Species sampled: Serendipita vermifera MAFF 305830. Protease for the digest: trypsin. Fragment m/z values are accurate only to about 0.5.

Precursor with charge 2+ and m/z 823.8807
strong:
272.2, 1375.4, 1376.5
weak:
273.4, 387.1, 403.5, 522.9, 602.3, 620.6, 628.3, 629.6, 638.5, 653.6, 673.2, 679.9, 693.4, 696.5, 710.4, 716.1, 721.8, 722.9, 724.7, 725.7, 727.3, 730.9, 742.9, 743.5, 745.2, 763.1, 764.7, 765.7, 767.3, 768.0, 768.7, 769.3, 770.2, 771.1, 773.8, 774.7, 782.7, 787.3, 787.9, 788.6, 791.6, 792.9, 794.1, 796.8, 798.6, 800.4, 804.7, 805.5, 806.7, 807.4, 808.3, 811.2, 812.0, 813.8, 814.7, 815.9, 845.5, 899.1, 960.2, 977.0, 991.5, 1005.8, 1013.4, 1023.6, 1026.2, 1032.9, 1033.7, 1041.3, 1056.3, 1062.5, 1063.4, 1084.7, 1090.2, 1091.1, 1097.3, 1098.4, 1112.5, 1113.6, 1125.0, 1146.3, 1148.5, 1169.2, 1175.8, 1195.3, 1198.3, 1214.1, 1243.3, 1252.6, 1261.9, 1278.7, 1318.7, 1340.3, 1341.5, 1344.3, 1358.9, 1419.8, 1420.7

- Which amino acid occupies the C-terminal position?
  R = arginine.

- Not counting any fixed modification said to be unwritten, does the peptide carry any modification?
  No modifications to list.

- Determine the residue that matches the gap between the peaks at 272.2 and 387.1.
  Gap: 114.9 | Match: aspartate (D) | Residue mass: 115.0

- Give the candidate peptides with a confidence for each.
  VQDEIYNFNHDPR, strong

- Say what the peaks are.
  y2 = 272.2 | y3 = 387.1 | y6-H2O = 767.3 | b8-H2O = 991.5 | y8 = 1062.5 | y8 isotope = 1063.4 | b11 = 1375.4 | b11 isotope = 1376.5 | y11 = 1419.8 | y11 isotope = 1420.7